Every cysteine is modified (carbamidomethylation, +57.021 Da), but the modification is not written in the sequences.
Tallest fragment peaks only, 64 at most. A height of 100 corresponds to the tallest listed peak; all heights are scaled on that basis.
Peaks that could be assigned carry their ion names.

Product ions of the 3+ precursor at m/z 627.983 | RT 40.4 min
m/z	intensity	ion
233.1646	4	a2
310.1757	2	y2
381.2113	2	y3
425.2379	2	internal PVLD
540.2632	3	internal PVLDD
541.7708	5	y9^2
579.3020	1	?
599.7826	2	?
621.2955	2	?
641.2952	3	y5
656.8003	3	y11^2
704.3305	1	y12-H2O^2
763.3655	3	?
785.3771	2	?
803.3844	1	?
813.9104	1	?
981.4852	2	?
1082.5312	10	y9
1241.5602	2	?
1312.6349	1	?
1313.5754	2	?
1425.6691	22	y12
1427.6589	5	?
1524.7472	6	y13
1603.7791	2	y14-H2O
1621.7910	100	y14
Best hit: FIPVLDDGRLDMEAYK 0.99
Modifications: none; Molecular formula: C85H132N20O26S; Theoretical neutral mass: 1880.9342 Da; Cleavages seen: 8 of 15; From protein: Cysteine desulfurase (CCNA_01936, A0A0H3CAQ0); Taxon: Caulobacter vibrioides; Measured neutral mass: 1880.927 Da

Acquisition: The material is from Caulobacter vibrioides NA1000. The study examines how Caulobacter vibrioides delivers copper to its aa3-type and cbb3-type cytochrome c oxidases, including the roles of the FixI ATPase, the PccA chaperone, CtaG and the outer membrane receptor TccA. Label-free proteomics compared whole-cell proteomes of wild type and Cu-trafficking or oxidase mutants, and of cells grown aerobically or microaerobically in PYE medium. Experimental condition: strain: NA1000; material: whole cells. Enzyme used for proteolysis: trypsin. What were the spectra measured on? timsTOF Pro.